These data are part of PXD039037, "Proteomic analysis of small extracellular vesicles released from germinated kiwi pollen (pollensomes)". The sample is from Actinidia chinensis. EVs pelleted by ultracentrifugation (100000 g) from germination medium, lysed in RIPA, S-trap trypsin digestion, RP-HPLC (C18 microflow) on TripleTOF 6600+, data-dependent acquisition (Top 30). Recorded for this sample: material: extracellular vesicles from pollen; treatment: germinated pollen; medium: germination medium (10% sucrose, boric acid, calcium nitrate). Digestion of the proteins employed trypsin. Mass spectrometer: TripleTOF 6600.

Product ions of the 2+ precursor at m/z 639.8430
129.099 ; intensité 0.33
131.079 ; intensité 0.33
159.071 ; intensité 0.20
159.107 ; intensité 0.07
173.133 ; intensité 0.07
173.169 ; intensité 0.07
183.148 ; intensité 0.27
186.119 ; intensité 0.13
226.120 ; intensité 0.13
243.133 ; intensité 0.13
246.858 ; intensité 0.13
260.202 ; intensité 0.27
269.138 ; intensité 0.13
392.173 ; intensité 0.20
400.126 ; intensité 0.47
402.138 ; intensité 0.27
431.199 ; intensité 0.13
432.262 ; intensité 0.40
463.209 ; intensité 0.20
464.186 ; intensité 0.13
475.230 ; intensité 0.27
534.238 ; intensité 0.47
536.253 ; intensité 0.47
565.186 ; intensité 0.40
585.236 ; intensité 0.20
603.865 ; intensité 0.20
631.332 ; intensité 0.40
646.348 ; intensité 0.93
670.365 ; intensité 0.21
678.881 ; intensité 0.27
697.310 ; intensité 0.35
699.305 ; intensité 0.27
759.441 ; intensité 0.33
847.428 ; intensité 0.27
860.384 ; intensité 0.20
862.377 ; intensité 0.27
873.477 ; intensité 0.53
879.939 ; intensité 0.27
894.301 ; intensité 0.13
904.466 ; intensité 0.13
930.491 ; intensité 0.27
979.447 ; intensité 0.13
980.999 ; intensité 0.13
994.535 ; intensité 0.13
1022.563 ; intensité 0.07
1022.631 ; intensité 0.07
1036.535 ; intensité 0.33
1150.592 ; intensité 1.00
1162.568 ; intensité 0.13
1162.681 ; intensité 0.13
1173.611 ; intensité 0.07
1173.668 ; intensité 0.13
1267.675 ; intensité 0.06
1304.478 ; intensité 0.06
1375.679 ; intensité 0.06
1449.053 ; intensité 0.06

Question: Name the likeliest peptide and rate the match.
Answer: KNYNLVDAVSR
Confidence in the match: near certain
Next best: none close

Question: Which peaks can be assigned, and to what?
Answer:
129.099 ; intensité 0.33 [n/a]
131.079 ; intensité 0.33 [n/a]
159.071 ; intensité 0.20 [n/a]
159.107 ; intensité 0.07 [n/a]
173.133 ; intensité 0.07 [n/a]
173.169 ; intensité 0.07 [n/a]
183.148 ; intensité 0.27 [n/a]
186.119 ; intensité 0.13 [n/a]
226.120 ; intensité 0.13 [b2-NH3]
243.133 ; intensité 0.13 [n/a]
246.858 ; intensité 0.13 [n/a]
260.202 ; intensité 0.27 [n/a]
269.138 ; intensité 0.13 [n/a]
392.173 ; intensité 0.20 [n/a]
400.126 ; intensité 0.47 [n/a]
402.138 ; intensité 0.27 [n/a]
431.199 ; intensité 0.13 [n/a]
432.262 ; intensité 0.40 [y4]
463.209 ; intensité 0.20 [n/a]
464.186 ; intensité 0.13 [n/a]
475.230 ; intensité 0.27 [n/a]
534.238 ; intensité 0.47 [n/a]
536.253 ; intensité 0.47 [n/a]
565.186 ; intensité 0.40 [n/a]
585.236 ; intensité 0.20 [n/a]
603.865 ; intensité 0.20 [n/a]
631.332 ; intensité 0.40 [p-NH3++]
646.348 ; intensité 0.93 [y6]
670.365 ; intensité 0.21 [n/a]
678.881 ; intensité 0.27 [n/a]
697.310 ; intensité 0.35 [n/a]
699.305 ; intensité 0.27 [n/a]
759.441 ; intensité 0.33 [y7]
847.428 ; intensité 0.27 [b7]
860.384 ; intensité 0.20 [n/a]
862.377 ; intensité 0.27 [n/a]
873.477 ; intensité 0.53 [y8]
879.939 ; intensité 0.27 [n/a]
894.301 ; intensité 0.13 [n/a]
904.466 ; intensité 0.13 [n/a]
930.491 ; intensité 0.27 [n/a]
979.447 ; intensité 0.13 [n/a]
980.999 ; intensité 0.13 [n/a]
994.535 ; intensité 0.13 [n/a]
1022.563 ; intensité 0.07 [n/a]
1022.631 ; intensité 0.07 [n/a]
1036.535 ; intensité 0.33 [y9]
1150.592 ; intensité 1.00 [y10]
1162.568 ; intensité 0.13 [n/a]
1162.681 ; intensité 0.13 [n/a]
1173.611 ; intensité 0.07 [n/a]
1173.668 ; intensité 0.13 [n/a]
1267.675 ; intensité 0.06 [n/a]
1304.478 ; intensité 0.06 [n/a]
1375.679 ; intensité 0.06 [n/a]
1449.053 ; intensité 0.06 [n/a]

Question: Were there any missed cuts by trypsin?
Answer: 1, namely after K1.